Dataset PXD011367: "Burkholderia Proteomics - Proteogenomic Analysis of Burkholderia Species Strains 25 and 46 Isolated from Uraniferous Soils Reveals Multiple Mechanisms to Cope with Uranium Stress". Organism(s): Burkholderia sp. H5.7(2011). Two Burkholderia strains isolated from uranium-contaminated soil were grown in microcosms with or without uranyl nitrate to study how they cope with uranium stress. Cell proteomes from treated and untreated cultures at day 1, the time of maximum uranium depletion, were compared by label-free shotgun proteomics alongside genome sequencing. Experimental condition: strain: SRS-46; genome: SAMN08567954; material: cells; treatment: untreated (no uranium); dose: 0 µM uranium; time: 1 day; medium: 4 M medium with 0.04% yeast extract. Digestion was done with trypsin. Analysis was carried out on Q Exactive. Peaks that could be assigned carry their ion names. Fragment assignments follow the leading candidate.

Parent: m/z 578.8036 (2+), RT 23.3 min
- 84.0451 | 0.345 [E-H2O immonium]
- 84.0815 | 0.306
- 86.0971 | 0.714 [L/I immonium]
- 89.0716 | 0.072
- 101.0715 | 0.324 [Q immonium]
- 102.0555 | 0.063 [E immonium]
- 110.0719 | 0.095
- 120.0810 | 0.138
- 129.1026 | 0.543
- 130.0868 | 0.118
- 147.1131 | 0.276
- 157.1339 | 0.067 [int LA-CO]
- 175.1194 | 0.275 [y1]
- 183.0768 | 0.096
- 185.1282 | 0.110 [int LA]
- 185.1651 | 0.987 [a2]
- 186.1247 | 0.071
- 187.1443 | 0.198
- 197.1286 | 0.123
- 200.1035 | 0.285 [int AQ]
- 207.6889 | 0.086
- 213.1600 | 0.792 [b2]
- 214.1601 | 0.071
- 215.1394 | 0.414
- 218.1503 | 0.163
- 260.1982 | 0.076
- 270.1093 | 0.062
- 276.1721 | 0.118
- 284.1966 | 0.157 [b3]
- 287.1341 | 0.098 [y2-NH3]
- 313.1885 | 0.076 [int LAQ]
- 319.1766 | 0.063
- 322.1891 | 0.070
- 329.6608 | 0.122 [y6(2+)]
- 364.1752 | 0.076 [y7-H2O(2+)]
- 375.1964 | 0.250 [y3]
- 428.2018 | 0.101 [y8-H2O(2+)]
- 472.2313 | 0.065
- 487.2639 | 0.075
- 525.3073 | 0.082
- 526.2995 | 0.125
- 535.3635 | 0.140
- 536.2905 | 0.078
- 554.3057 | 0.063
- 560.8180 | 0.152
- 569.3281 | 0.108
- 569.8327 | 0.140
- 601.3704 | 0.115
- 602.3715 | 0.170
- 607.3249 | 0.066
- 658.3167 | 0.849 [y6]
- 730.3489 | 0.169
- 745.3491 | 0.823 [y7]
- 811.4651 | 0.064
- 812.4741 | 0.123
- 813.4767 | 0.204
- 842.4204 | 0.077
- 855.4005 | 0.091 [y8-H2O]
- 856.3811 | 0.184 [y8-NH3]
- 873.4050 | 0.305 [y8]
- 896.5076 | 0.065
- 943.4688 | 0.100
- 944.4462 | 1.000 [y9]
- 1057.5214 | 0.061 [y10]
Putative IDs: {"VLAQSPADAER": "99%"}
Modified residues: none
Chemical formula: C48H81N15O18
Monoisotopic mass: 1155.5884 Da
Precursor mass error: +3.7 ppm
Explained intensity: 60%
Backbone bonds with an ion: 7 of 10
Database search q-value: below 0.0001
Order not fixed by the main ion series: P6-D8, A9-E10